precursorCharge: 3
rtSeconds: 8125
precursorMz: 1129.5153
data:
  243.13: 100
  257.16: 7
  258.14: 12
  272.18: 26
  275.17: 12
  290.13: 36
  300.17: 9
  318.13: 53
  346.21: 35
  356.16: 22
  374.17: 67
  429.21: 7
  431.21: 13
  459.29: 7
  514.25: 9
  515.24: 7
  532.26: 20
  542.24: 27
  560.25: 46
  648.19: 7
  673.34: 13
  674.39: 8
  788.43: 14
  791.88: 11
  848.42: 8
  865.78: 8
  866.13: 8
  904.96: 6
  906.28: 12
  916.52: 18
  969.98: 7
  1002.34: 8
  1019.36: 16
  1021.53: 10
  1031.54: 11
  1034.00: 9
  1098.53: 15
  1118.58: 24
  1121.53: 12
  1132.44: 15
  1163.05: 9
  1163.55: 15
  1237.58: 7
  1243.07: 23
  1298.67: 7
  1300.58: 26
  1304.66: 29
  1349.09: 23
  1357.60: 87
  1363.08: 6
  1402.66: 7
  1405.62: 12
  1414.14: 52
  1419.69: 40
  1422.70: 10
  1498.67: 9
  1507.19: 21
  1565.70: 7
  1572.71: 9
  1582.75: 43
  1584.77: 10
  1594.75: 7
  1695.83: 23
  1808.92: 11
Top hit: EIMWINDC(cam)EEEELLYDWSDKNTNIAQK
Posterior probability: 99%
Lower-ranked matches: none found
Chemical formula: C147H220N36O52S2 | Precursor mass error: +3.6 ppm | Matched intensity: 86% | Cleavages seen: 22 of 26 | Source protein: Desmoplakin (DSP, P15924) | Residues: 282-308
Assignments:
b2: 243.13
y2-H2O: 257.16
y2-NH3: 258.14
internal WI-CO: 272.18
y2: 275.17
internal MW-CO: 290.13
internal WI: 300.17
internal MW: 318.13
y3: 346.21
b3-H2O: 356.16
b3: 374.17
internal IMW: 431.21
y4: 459.29
a4: 532.26
b4-H2O: 542.24
b4: 560.25
b5: 673.34
y6: 674.39
y7: 788.43
y13++: 791.88
y14++: 848.42
y15++: 904.96
y8: 916.52
y9: 1031.54
y17++: 1034.00
y18++: 1098.53
y10: 1118.58
y19++: 1163.05
y19++ isotope: 1163.55
y20++: 1243.07
y21++: 1300.58
y11: 1304.66
y22-NH3++: 1349.09
y22++: 1357.60
y12-NH3: 1402.66
y23-NH3++: 1405.62
y23++: 1414.14
y12: 1419.69
y24-NH3++: 1498.67
y24++: 1507.19
y13-NH3: 1565.70
y25++: 1572.71
y13: 1582.75
y14: 1695.83
y15: 1808.92

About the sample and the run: The sample was taken from Homo sapiens. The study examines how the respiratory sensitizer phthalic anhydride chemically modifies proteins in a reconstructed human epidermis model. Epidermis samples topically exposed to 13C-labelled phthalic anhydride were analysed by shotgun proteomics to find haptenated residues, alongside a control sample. Proteins precipitated with ammonium acetate in methanol, reduced with DTT, alkylated with iodoacetamide, trypsin digested; C18 nanoLC (160 min gradient), Orbitrap with HCD fragmentation, data-dependent MS/MS. Recorded for this sample: material: reconstructed human epidermis. Proteolytic enzyme: trypsin. For these measurements the instrument was Q Exactive HF.